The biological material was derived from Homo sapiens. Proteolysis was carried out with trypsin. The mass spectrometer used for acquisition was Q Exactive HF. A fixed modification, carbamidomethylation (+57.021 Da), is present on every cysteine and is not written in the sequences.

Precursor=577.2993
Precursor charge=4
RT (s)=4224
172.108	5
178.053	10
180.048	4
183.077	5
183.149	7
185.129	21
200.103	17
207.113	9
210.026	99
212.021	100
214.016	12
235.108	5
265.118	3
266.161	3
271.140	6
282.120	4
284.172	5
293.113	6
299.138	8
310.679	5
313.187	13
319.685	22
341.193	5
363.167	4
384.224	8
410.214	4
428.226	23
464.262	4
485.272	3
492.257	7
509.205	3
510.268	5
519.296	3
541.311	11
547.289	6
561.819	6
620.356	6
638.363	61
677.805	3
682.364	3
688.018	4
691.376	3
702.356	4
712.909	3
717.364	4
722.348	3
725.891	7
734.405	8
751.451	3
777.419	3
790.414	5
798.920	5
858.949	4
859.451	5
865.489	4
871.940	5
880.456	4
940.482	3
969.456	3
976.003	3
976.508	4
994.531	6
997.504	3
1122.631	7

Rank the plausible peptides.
{"LAQAYYESTR(cit)KENLPISGHK": "90%"}

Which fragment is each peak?
638.363 y6 | 428.226 y4 | 319.685 y6^2 | 185.129 b2 | 200.103 AQ internal | 313.187 b3 | 541.311 y5 | 207.113 AY-CO internal | 384.224 b4 | 734.405 y13^2 | 1122.631 y10 | 492.257 PISGH internal | 725.891 y13-NH3^2 | 547.289 b5 | 561.819 y10^2 | 271.140 AQA internal | 293.113 YE internal | 994.531 y9 | 620.356 y6-H2O | 284.172 y2 | 310.679 y6-H2O^2 | 871.940 y15-NH3^2 | 790.414 y14-NH3^2 | 798.920 y14^2 | 235.108 AY internal | 341.193 y3 | 172.108 AQ-CO internal | 880.456 y15^2 | 865.489 y8 | 410.214 y4-H2O | 363.167 QAY internal | 282.120 SGH internal | 266.161 y2-H2O | 519.296 a5 | 751.451 y7 | 265.118 YE-CO internal | 997.504 y17^2 | 485.272 KENL internal

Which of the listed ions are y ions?
y2, y3, y4, y5, y6, y7, y8, y9, y10, y13, y14, y15 and y17.

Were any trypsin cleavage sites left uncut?
No cut occurred after K11, so the count is 1.